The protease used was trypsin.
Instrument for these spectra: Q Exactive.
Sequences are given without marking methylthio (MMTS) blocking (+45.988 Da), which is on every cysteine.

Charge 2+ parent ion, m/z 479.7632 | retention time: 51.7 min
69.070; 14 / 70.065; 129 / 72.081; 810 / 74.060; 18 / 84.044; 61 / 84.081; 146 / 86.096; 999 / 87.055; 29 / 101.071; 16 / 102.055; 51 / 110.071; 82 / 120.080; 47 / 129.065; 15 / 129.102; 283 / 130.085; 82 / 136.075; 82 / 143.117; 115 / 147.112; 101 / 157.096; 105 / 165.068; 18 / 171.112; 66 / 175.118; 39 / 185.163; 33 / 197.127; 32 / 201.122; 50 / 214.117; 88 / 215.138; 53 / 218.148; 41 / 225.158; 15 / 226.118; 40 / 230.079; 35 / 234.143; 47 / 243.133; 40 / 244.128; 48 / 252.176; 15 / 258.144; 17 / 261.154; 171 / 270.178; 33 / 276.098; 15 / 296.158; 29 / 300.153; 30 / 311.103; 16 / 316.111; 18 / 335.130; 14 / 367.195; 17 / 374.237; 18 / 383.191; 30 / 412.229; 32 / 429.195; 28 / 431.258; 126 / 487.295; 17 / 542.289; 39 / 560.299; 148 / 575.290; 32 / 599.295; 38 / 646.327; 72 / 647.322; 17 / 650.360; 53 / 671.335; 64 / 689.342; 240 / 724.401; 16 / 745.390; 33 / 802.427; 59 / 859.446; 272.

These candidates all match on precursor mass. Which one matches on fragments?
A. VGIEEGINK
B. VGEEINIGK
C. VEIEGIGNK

A
Tally of matched b and y ions: 10 for A, 5 for B and 4 for C.

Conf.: secure, 99%
Matched peaks: 86.10 [Imm-L/I] | 72.08 [Imm-V] | 129.10 [a2] | 859.45 [y8] | 689.34 [y6] | 261.15 [y2] | 560.30 [y5] | 84.08 [Imm-K-NH3] | 431.26 [y4] | 143.12 [internal GI-CO] | 157.10 [b2] | 147.11 [y1] | 130.09 [y1-NH3] | 171.11 [internal GI] | 671.34 [y6-H2O] | 84.04 [Imm-E-H2O] | 802.43 [y7] | 215.14 [internal IE-CO] | 102.06 [Imm-E] | 244.13 [y2-NH3] | 243.13 [internal IE] | 542.29 [y5-H2O] | 270.18 [b3] | 300.15 [internal GIE] | 87.06 [Imm-N] | 429.20 [internal GIEE] | 374.24 [y3] | 316.11 [internal EEG]